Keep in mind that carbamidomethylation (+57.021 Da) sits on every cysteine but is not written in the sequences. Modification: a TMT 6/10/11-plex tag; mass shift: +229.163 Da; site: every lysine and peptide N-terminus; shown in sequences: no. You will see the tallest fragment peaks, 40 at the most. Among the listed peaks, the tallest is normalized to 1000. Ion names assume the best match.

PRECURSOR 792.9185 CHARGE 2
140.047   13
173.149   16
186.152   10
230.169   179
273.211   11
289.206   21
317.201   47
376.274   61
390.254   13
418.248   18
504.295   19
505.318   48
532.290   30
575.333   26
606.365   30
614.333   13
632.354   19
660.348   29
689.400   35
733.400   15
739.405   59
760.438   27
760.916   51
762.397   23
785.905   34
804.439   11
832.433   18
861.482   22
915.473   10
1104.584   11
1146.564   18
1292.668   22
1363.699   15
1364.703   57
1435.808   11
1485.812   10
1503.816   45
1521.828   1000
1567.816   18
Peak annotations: y1 +K (376.274); y2 +E (505.318); y3 +T (606.365); b1 +S (317.201); b2 +T (418.248); b3 +N (532.290); b4 +Q (660.348); b6 +TA (832.433); y4-CH4SO (689.400); y5-CH4SO (760.438); y6-CH4SO (861.482); b7-CH4SO (915.473); a1 (289.206); a2 (390.254); a3 (504.295); a4 (632.354); a6 (804.439); parent-CH4SO++ (760.916); whole tag (230.169)
Top candidate: STNQTAM(+15.99)TEK, probability 99%
Calculated mass: 1583.8231 Da
Precursor mass error: -0.4 ppm
Share of listed intensity explained: 33%
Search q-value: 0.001
Measured neutral mass: 1583.822 Da

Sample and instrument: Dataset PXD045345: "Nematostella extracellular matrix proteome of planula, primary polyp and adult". Species of origin: Nematostella vectensis. Recorded for this sample: material: decellularized mesoglea (extracellular matrix). Peptides were produced with trypsin as the protease. Spectrometer: Q Exactive.